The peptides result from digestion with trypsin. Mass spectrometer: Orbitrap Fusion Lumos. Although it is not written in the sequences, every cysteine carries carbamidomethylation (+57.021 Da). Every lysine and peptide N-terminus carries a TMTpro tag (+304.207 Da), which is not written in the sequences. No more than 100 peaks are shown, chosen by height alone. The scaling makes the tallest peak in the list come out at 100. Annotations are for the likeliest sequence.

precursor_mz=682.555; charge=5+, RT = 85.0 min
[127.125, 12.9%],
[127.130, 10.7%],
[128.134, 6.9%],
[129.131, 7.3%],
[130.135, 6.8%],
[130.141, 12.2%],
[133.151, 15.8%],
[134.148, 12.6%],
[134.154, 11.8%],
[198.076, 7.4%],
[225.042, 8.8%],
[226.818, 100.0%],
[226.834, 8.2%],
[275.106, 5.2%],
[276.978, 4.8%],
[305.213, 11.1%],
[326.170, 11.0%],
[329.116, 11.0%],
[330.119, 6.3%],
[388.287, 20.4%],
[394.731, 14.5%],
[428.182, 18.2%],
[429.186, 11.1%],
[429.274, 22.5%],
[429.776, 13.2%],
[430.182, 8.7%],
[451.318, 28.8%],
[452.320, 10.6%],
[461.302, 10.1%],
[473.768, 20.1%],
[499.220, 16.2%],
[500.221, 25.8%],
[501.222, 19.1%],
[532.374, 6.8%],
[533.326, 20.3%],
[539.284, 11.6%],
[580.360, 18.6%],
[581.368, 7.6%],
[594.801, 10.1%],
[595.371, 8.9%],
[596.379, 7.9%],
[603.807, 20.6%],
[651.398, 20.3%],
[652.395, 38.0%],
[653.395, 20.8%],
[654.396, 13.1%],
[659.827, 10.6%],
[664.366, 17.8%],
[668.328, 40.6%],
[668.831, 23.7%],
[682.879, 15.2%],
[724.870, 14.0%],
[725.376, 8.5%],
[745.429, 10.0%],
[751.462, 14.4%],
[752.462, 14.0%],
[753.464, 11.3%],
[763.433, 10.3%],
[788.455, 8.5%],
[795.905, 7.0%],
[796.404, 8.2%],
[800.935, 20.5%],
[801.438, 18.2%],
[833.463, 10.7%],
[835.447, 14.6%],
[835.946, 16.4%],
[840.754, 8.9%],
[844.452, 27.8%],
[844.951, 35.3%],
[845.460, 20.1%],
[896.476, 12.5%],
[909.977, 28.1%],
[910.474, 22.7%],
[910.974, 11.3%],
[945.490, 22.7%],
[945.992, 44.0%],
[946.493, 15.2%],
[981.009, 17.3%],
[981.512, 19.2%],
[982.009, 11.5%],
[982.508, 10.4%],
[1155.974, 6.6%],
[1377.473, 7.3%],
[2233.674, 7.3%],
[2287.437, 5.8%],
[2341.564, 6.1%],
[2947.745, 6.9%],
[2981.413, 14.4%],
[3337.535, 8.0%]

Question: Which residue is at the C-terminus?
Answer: Residue: lysine (K).

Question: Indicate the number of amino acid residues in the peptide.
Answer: Residue count: 25.

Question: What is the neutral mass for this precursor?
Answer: (m/z − 1.00728) × 5 = 3407.739 Da.

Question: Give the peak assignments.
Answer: [(451.32, "y_1+"), (580.36, "y_2+"), (651.40, "y_3+"), (788.46, "y_4+"), (394.73, "y_4++"), (473.77, "y_6++"), (539.28, "y_7++"), (603.81, "y_8++"), (668.33, "y_9++"), (724.87, "y_10++"), (795.91, "y_12++"), (533.33, "b_2+"), (664.37, "b_3+"), (763.43, "b_4+"), (800.94, "b_11++"), (844.45, "b_12++"), (909.98, "b_13++"), (945.49, "b_14++"), (981.01, "b_15++"), (594.80, "y_8-H2O++"), (835.45, "b_12-H2O++"), (835.95, "b_12-NH3++"), (305.21, "whole tag"), (127.13, "reporter ion"), (127.13, "reporter ion"), (128.13, "reporter ion"), (129.13, "reporter ion"), (130.14, "reporter ion"), (130.14, "reporter ion"), (133.15, "reporter ion"), (134.15, "reporter ion"), (134.15, "reporter ion"), (452.32, "y_1+ iso1"), (581.37, "y_2+ iso1"), (668.83, "y_9++ iso1"), (725.38, "y_10++ iso1"), (796.40, "y_12++ iso1"), (801.44, "b_11++ iso1"), (844.95, "b_12++ iso1"), (845.46, "b_12++ iso2"), (910.47, "b_13++ iso1"), (910.97, "b_13++ iso2"), (945.99, "b_14++ iso1"), (946.49, "b_14++ iso2"), (981.51, "b_15++ iso1"), (982.01, "b_15++ iso2"), (982.51, "b_15++ iso3")]

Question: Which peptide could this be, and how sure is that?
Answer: VEMVQIVRPEDSMAALEEMTGHAEK
Match confidence: 0.99
Lower-ranked matches: none in contention

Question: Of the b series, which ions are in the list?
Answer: b2, b3, b4, b11, b12, b13, b14 and b15.

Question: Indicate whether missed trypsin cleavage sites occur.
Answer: No site was missed.

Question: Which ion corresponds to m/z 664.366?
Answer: m/z 664.366 represents b_3+, namely the first 3 residues (VEM), charge 1+.